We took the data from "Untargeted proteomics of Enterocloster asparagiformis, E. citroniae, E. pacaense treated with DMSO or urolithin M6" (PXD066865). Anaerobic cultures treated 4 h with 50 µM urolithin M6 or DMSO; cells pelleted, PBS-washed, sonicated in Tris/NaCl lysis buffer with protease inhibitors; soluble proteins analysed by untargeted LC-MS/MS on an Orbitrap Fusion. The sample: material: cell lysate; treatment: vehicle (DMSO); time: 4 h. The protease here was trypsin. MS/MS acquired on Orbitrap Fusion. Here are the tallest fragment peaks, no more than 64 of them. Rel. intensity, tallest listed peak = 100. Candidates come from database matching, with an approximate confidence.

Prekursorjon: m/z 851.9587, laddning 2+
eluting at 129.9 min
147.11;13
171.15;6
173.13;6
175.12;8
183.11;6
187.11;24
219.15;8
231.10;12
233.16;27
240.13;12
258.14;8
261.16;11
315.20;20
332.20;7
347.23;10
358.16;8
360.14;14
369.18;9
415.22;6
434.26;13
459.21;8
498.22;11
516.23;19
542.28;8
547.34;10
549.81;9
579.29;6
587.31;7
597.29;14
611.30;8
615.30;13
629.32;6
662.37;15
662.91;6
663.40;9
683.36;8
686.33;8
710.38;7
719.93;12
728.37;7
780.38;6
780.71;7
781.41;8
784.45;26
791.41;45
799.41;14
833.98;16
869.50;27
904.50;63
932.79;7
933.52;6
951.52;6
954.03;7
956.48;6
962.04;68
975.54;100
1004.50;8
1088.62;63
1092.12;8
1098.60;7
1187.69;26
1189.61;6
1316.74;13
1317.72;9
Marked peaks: [(147.11, "y1"), (347.23, "y3"), (434.26, "y4"), (547.34, "y5"), (662.37, "y6"), (791.41, "y7"), (904.50, "y8"), (975.54, "y9"), (1088.62, "y10"), (1187.69, "y11"), (1316.74, "y12"), (258.14, "b3"), (516.23, "b5"), (615.30, "b6"), (728.37, "b7"), (799.41, "b8"), (240.13, "b3-H2O"), (369.18, "b4-H2O"), (498.22, "b5-H2O"), (597.29, "b6-H2O"), (781.41, "b8-H2O"), (587.31, "a6"), (231.10, "int. TE"), (358.16, "int. EEV"), (360.14, "int. TEE")]
ID: GVTEEVLAIEDLSTVK
Estimated probability: 99%
PTMs: none
Chemical formula: C74H127N17O28
Calculated monoisotopic mass: 1701.9036 Da
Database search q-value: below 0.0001
From protein: Phosphoglucomutase (CLOSTASPAR_06745, C0DBT8)
Protein positions: 115-130
Residues whose order the peaks leave open: G1-T3, T14-V15